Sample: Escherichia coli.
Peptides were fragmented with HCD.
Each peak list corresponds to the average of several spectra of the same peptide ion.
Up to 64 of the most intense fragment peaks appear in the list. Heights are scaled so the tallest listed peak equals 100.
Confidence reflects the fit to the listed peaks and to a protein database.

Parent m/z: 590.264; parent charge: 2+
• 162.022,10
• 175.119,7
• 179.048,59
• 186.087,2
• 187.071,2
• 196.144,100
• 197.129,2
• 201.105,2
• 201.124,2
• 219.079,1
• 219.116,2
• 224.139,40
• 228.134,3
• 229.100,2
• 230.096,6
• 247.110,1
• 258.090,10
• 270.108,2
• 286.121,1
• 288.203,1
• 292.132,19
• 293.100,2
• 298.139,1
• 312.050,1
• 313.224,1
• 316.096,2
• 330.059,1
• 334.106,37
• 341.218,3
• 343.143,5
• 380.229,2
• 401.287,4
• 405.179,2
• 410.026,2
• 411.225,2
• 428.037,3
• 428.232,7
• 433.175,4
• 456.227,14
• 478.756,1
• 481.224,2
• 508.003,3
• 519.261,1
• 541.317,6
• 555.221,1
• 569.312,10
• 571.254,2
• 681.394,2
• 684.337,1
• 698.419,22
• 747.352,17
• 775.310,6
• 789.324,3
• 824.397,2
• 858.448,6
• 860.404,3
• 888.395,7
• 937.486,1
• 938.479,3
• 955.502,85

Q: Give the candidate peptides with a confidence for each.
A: DAM[Oxidation]VPMGGLLC[Carbamidomethyl]
Chance of being right: 99%
Other possibilities: none

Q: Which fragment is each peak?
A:
* 179.048 = y(1)+
* 292.132 = y(2)+
* 519.261 = y(5)+
* 747.352 = y(7)+
* 187.071 = b(2)+
* 334.106 = b(3)+
* 433.175 = b(4)+
* 775.310 = b(8)+
* 888.395 = b(9)+
* 270.108 = b(3)-CH4SO+
* 316.096 = b(3)-H2O+
* 824.397 = b(9)-CH4SO+
* 937.486 = b(10)-CH4SO+
* 405.179 = a(4)+
* 860.404 = a(9)+
* 228.134 = int GGL
* 286.121 = int PMG
* 341.218 = int GGLL
* 343.143 = int PMGG
* 456.227 = int PMGGL
* 569.312 = int PMGGLL

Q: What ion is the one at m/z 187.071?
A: m/z 187.071: b(2)+, the first 2 residues (DA), charge 1+.